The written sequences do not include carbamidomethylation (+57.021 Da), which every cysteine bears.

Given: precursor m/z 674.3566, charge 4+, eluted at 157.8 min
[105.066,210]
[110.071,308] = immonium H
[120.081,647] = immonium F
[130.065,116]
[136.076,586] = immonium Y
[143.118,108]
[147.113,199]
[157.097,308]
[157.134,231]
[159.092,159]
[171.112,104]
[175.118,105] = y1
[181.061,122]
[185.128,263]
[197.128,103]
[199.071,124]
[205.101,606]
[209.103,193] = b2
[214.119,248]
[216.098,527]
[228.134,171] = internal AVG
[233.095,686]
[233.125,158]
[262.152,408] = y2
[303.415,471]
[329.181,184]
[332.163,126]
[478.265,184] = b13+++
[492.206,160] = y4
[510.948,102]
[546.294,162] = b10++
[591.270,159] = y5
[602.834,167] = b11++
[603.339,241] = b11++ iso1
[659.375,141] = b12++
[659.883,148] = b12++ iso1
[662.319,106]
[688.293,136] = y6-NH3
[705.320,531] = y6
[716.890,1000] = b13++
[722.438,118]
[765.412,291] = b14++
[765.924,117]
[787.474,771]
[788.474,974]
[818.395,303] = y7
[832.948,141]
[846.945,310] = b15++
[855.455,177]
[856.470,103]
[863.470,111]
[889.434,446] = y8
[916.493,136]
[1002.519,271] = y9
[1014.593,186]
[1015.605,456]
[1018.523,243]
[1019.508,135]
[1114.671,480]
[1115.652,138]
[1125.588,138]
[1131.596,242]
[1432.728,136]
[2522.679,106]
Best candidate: HAVGPRPQTFLLDPYIALNVDDSR, confident
Mods: none; Formula: C121H188N34O36; Precursor error: +1.8 ppm; Explained intensity: 41%; Bond coverage: 14 of 23; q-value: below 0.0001; Protein match: Protein kinase C epsilon type (PRKCE, Q02156); Position in protein: 27-50

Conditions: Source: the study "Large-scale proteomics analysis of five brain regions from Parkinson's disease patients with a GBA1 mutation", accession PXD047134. The specimen is from Homo sapiens. Recorded for this sample: material: brain tissue; clinical group: idiopathic Parkinson's disease. Proteolysis: trypsin. Instrument = Q Exactive HF; fragmentation = HCD.